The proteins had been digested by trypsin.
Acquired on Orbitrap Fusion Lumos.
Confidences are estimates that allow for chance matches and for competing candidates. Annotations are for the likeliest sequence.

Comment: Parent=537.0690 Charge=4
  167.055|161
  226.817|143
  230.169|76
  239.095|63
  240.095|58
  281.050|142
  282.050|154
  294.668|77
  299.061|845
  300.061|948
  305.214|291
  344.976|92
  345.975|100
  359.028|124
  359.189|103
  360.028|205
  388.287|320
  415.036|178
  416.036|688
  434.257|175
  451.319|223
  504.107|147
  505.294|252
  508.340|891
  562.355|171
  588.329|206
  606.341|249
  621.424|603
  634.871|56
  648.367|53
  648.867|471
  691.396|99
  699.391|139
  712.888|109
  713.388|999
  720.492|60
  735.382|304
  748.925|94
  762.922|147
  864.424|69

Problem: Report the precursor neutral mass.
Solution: 2144.247 Da = 4 × (m/z − 1.00728).

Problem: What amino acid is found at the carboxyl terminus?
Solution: Residue: lysine (K).

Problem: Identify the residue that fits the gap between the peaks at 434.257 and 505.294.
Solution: Observed 71.037, residue mass 71.037, matched to alanine (A).

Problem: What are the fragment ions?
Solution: 451.319 (y1 +K[TMTpro]); 508.340 (y2 +G); 621.424 (y3 +I); 720.492 (y4 +V); 434.257 (b1 +[TMTpro]-E); 505.294 (b2 +A); 606.341 (b3 +T); 735.382 (b4 +E); 864.424 (b5 +E); 648.867 (b6++ +K[TMTpro]); 713.388 (b7++ +E); 762.922 (b8++ +V); 588.329 (b3-H2O); 562.355 (EK[TMTpro] internal); 691.396 (EEK[TMTpro] internal); 305.214 (cleaved tag)

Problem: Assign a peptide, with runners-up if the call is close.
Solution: [TMTpro]-EATEEK[TMTpro]EVIGK[TMTpro]
Confidence: 99%
Not ruled out: none found

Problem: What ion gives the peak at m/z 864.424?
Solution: m/z 864.424 is b5: the first 5 residues (EATEE), charge 1+.